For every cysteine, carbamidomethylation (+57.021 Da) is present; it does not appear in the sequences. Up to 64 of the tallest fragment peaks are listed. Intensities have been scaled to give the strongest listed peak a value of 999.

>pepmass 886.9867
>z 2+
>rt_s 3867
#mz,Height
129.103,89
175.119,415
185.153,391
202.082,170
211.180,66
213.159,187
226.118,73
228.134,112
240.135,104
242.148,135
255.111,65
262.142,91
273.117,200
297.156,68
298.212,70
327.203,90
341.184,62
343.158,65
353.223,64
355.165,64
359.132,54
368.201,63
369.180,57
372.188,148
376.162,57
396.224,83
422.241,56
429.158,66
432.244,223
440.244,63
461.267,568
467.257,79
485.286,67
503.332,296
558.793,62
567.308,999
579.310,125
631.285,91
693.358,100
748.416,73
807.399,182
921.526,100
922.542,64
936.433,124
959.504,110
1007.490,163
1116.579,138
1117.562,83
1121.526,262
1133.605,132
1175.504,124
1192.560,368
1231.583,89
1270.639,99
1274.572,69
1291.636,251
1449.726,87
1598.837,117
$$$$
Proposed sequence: ALLQVDPDFRDSLKR
Chance of being right: 0.90
Chemical formula: C78H129N23O24; Theoretical neutral mass: 1771.9581 Da; Mass error: +0.4 ppm; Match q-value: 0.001; Source protein: Small ribosomal subunit protein uS9 (rpsI, Q97SN4); Location: 86-100
Annotation:
175.119 → y_1
298.212 → b_3
343.158 → QVD internal
461.267 → y_7^2+
503.332 → y_4
558.793 → y_9-NH3^2+
567.308 → y_9^2+
631.285 → PDFRD internal
921.526 → y_7
1116.579 → y_9-NH3
1133.605 → y_9
1270.639 → b_11

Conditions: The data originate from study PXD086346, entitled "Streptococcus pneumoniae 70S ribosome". This sample is of Streptococcus pneumoniae TIGR4 origin. The study checks for ribosomal protein bL27 and its N-terminal processing in purified 70S ribosomes of Streptococcus pneumoniae. Ribosomes from wild-type TIGR4 are compared with those from a TIGR4 mutant lacking the Prp protease, one run each. Recorded for this sample: strain: TIGR4; material: purified 70S ribosome; genotype: wild type; extract: in-gel trypsin digest, three gel slices. The peptides come from proteins digested with trypsin. The spectra were recorded on Q Exactive HF.